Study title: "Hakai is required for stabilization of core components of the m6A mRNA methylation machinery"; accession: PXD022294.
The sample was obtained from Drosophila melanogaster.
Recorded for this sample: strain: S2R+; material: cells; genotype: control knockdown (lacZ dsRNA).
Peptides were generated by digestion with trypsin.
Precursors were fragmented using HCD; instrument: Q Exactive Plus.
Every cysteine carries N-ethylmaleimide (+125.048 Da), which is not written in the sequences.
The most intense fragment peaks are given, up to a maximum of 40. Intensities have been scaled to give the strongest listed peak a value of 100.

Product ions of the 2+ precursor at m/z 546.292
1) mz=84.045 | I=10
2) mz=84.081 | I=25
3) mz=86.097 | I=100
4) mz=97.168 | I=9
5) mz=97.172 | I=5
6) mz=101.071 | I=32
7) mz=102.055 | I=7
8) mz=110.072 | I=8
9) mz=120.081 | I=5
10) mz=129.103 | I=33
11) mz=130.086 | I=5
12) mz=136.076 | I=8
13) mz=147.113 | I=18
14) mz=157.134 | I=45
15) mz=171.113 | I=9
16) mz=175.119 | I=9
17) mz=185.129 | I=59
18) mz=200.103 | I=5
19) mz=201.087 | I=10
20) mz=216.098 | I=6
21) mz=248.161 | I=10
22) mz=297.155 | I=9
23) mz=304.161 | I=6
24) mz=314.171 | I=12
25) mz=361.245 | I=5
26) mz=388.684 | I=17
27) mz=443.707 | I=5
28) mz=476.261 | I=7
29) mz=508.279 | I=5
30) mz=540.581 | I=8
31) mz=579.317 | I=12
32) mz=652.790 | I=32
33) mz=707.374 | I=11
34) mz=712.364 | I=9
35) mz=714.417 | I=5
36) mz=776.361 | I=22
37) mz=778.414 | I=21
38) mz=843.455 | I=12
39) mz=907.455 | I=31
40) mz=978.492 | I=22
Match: IAEAQAM(ox)LTK [high]
Mods: oxidation on M7 | Formula: C46H82N12O16S | Monoisotopic mass: 1090.5692 Da | Explained intensity: 74% | Backbone bonds with an ion: 9 of 9 | Source protein: Alanine--tRNA ligase, mitochondrial (AlaRS-m, Q9VRJ1) | Residues: 504-513 | Protein's organism: Drosophila melanogaster | Order not fixed by the main ion series: none
Matched peaks: y(1) (147.113); y(2) (248.161); y(3) (361.245); y(4) (508.279); y(5) (579.317); y(6) (707.374); y(7) (778.414); y(8) (907.455); y(9) (978.492); b(2) (185.129); b(3) (314.171); y(1)-H2O (129.103); y(1)-NH3 (130.086); y(7)-CH4SO (714.417); y(8)-CH4SO (843.455); a(2) (157.134); internal AQ (200.103); internal AE (201.087); imm E-H2O (84.045); imm K-NH3 (84.081); imm L/I (86.097); imm Q (101.071); imm E (102.055)